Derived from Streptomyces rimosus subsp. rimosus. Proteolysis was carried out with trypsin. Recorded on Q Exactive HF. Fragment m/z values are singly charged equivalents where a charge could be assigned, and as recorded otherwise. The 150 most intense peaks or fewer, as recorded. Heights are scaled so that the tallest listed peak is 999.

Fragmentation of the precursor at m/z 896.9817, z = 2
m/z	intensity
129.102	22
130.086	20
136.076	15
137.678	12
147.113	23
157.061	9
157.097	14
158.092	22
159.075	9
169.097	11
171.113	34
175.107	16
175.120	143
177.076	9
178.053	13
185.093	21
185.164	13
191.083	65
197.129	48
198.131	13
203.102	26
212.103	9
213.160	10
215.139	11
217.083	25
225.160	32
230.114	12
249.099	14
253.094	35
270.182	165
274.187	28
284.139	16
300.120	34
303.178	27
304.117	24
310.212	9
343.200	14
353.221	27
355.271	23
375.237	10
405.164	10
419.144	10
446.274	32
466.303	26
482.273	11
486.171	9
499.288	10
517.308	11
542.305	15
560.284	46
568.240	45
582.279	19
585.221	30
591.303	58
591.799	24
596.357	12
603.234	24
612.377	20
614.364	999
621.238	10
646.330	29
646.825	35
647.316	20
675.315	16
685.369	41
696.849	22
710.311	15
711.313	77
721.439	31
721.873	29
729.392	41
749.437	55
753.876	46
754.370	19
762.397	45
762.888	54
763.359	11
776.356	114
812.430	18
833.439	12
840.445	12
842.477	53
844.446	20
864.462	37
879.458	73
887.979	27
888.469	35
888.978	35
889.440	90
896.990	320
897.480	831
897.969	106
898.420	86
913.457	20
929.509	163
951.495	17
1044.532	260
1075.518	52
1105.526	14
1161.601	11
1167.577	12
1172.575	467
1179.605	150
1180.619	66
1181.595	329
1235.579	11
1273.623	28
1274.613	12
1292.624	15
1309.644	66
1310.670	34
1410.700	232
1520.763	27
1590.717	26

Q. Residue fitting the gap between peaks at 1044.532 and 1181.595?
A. Difference 137.063, in line with histidine (H) (residue mass 137.059).

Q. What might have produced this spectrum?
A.
- LGVLTQHDSLDPAATVR (0.99)

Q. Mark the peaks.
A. int. GV-28 = 129.102, int. GV = 157.097, y1-17 = 158.092, int. PA = 169.097, b2 = 171.113, y1 = 175.120, int. VL-28 = 185.164, int. LT-18 = 197.129, int. LT-18+i = 198.131, int. TQ-18 = 212.103, int. VL = 213.160, int. LT = 215.139, int. TQ = 230.114, int. HD = 253.094, b3 = 270.182, y2 = 274.187, int. LTQ = 343.200, y3 = 375.237, y4 = 446.274, b5-18 = 466.303, y5 = 517.308, y11^2 = 591.303, y6-18 = 596.357, b6 = 612.377, y6 = 614.364, y12-18^2 = 646.330, y12-17^2 = 646.825, y13-18^2 = 696.849, a7 = 721.439, y7 = 729.392, b7 = 749.437, y14-17^2 = 753.876, y14^2 = 762.397, y16^2 = 840.445, y8 = 842.477, b8 = 864.462, prec-18^2 = 887.979, prec-17^2 = 888.469, prec-17^2+i = 888.978, prec^2 = 896.990, y9 = 929.509, b9 = 951.495, y10 = 1044.532, b11-18 = 1161.601, b11 = 1179.605, y11 = 1181.595, y12-17 = 1292.624, y12 = 1309.644, y13 = 1410.700

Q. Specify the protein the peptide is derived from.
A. ABC transporter ATP-binding protein (SRIMR7_24375, A0ABY3Z4V0), residues 70 to 86.

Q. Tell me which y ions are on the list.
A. y1, y2, y3, y4, y5, y6, y7, y8, y9, y10, y11, y12, y13, y14 and y16.